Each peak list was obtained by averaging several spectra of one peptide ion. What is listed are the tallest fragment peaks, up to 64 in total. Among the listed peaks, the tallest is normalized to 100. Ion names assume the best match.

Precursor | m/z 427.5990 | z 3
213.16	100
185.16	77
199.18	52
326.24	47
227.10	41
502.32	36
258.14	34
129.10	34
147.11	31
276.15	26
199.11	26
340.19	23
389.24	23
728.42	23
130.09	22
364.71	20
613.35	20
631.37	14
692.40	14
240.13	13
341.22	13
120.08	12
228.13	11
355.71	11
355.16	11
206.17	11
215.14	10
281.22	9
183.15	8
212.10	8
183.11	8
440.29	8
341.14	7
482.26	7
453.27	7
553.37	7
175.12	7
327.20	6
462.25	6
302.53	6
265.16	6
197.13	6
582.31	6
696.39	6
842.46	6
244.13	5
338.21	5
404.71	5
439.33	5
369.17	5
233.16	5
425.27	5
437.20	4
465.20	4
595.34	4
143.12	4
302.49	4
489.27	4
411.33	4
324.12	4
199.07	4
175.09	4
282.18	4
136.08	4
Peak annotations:
m/z 129.10: y1-H2O
m/z 130.09: y1-NH3
m/z 147.11: y1
m/z 185.16: a2
m/z 199.11: int(PE-CO)
m/z 212.10: int(NP)
m/z 213.16: b2
m/z 227.10: int(PE)
m/z 228.13: int(IN)
m/z 258.14: y2-H2O
m/z 276.15: y2
m/z 326.24: b3
m/z 340.19: int(PEL)
m/z 341.14: int(NPE)
m/z 341.22: int(LIN)
m/z 355.71: y6-H2O++
m/z 364.71: y6++
m/z 389.24: y3
m/z 411.33: a4
m/z 439.33: b4
m/z 440.29: int(VLIN)
m/z 453.27: int(PELL)
m/z 502.32: y4
m/z 553.37: b5
m/z 582.31: int(PELLE)
m/z 613.35: y5-H2O
m/z 631.37: y5
m/z 728.42: y6
m/z 842.46: y7
Best hit: LVLINPELLEK [almost certain, 99%]
Mods: none; Calculated mass: 1279.7751 Da; Share of listed intensity explained: 72%; Protein: Peptide deformylase (def, P0A6K3); Organism: Escherichia coli; Order not shown by the fragments: L1-V2

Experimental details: The sample analysed here came from Escherichia coli. Spectra were acquired by HCD fragmentation.